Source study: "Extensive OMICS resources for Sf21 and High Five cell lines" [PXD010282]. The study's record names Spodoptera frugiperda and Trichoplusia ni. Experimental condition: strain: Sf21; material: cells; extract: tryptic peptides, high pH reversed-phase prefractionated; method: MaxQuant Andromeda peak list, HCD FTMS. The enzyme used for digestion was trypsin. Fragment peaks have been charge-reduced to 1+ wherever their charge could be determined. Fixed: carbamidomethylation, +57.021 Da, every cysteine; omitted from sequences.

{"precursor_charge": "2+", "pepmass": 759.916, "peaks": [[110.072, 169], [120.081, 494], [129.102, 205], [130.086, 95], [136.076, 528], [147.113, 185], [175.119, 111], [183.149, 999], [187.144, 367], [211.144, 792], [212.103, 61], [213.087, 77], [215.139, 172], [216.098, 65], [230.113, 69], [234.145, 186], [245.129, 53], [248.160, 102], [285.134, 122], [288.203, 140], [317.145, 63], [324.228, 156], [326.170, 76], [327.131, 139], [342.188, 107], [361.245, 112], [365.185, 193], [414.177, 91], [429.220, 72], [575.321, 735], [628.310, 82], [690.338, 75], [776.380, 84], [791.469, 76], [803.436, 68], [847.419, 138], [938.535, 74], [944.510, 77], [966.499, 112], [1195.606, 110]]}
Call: PILTQYLDPLMSK [almost certain]
Modified residues: none
Monoisotopic mass: 1517.8164 Da
Bond coverage: 8 of 12
Observed mass: 1517.817 Da
Assigned peaks: 147.11 is y(1); 234.15 is y(2); 365.19 is y(3); 575.32 is y(5); 803.44 is y(7); 966.50 is y(8); 1195.61 is y(10); 211.14 is b(2); 324.23 is b(3); 944.51 is b(8); 129.10 is y(1)-H2O; 130.09 is y(1)-NH3; 183.15 is a(2); 187.14 is int(LT-CO); 212.10 is int(TQ-H2O); 213.09 is int(DP); 215.14 is int(LT); 230.11 is int(TQ); 326.17 is int(LDP); 136.08 is Imm-Y